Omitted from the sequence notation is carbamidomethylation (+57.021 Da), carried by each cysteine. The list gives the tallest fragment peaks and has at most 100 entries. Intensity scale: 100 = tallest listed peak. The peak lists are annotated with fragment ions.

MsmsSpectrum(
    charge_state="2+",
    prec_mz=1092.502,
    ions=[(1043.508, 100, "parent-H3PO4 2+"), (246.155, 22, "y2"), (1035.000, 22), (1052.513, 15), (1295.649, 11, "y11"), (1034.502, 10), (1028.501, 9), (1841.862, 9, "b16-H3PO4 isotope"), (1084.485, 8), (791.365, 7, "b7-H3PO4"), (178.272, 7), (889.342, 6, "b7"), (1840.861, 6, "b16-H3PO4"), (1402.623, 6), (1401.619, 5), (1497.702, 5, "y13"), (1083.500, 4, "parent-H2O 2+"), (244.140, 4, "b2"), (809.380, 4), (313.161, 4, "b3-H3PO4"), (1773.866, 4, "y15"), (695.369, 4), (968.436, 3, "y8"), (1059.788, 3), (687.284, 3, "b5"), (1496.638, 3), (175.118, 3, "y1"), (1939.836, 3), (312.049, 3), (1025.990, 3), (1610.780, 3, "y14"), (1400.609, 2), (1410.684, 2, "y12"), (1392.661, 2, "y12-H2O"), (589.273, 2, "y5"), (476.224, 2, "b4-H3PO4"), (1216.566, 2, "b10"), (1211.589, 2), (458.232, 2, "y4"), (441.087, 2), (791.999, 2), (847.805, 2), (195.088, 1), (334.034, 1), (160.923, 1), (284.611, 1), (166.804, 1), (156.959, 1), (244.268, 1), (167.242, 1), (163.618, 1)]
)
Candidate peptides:
#1 RSS[+79.9663]YISDTLINHQMPDAR, 0.80
#2 RS[+79.9663]SYISDTLINHQMPDAR, 0.15
The fragments leave the site open.

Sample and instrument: The study's record names Saccharomyces cerevisiae and Homo sapiens. Sample conditions: extract: phosphopeptides (Fe(III)-IMAC enrichment). Data were collected on Orbitrap Fusion Lumos.